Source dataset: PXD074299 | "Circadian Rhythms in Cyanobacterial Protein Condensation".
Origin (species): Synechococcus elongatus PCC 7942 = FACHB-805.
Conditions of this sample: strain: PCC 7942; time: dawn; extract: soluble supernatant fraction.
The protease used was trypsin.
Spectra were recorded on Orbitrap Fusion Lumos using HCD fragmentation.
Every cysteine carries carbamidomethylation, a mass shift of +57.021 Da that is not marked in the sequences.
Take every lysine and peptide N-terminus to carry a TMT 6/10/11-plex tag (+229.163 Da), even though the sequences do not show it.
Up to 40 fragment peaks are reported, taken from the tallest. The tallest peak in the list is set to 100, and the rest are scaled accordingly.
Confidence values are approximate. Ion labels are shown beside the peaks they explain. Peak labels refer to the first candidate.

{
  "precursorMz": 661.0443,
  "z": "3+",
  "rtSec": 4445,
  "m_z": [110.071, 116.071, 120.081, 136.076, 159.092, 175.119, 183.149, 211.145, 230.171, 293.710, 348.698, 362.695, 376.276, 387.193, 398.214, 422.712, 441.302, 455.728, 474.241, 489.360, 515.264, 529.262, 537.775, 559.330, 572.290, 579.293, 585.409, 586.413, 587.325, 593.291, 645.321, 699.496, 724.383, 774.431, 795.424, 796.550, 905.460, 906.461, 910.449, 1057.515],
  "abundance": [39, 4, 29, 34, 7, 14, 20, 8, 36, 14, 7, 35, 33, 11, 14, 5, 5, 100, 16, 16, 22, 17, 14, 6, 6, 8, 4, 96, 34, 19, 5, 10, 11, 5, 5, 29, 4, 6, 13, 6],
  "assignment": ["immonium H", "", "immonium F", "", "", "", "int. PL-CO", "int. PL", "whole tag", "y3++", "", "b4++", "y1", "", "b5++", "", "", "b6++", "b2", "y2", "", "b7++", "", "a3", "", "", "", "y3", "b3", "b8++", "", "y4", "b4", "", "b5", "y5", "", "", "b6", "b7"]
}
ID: DEIHADFQPLPIK
Probability: 99%
Molecular formula: C86[13C]8H147N19[15N]2O25; Mass error: +1.2 ppm; Intensity explained: 79%; Bonds covered: 11 of 12; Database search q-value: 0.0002; Protein: arsenite-transporting ATPase (Synpcc7942_1259, Q31NT0); Position in protein: 271-283; Protein's organism: Synechococcus elongatus; Neutral mass: 1980.111 Da; Residues whose order the peaks leave open: D1-E2